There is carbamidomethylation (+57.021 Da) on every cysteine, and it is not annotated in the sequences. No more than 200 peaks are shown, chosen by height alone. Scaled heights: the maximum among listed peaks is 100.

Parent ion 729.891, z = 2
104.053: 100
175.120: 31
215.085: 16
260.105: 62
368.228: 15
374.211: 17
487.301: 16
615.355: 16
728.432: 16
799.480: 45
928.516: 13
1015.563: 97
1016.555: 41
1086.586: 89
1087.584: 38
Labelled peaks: 175.120 (y1) | 374.211 (y3) | 487.301 (y4) | 615.355 (y5) | 799.480 (y7) | 928.516 (y8) | 1015.563 (y9) | 1086.586 (y10) | 260.105 (b3) | 104.053 (imm. M) | 1087.584 (y10 13C)
Proposed sequence: AGMLASEALQLAQR - 0.99
Calculated monoisotopic mass: 1457.7660 Da

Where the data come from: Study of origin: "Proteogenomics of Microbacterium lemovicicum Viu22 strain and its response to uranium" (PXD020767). Source organism: Microbacterium sp. LEw-1055. Sample conditions: strain: Viu22. The digesting enzyme was trypsin. The measurements were made on Q Exactive HF.